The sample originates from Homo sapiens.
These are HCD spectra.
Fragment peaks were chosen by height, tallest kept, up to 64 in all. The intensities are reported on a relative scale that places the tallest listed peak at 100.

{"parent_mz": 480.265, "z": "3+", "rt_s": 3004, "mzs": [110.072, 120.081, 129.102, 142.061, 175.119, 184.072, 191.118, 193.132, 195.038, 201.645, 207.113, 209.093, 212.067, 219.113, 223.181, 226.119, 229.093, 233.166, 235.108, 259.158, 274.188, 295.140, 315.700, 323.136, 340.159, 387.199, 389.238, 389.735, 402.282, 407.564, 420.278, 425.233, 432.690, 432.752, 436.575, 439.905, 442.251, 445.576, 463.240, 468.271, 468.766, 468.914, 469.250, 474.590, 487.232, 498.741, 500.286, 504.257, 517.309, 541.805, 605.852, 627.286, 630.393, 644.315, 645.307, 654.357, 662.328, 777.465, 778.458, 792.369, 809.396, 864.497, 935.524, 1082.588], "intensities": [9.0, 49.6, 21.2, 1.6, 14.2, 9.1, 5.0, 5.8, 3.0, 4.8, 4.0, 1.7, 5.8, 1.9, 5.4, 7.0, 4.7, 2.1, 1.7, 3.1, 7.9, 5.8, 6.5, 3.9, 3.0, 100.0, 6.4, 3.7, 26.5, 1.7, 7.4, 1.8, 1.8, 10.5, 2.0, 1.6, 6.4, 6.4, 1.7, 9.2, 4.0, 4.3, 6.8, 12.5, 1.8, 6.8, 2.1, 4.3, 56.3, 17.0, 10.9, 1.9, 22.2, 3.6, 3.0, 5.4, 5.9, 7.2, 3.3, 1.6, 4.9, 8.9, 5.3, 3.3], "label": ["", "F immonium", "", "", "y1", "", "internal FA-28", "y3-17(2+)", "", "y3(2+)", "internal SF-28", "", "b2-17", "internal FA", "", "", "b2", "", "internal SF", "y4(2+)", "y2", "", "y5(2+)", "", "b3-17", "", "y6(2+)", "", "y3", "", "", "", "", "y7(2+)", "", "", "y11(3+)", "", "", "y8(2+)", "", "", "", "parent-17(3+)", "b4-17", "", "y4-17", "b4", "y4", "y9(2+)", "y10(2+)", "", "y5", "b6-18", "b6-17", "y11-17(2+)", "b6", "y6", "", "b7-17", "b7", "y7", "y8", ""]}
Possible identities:
#1 NNKFASFIDKVR (0.99)
Modified residues: none
Formula: C65H103N19O18
Monoisotopic mass: 1437.7728 Da
Intensity explained: 61%
Bonds covered: 11 of 11
Neutral mass: 1437.773 Da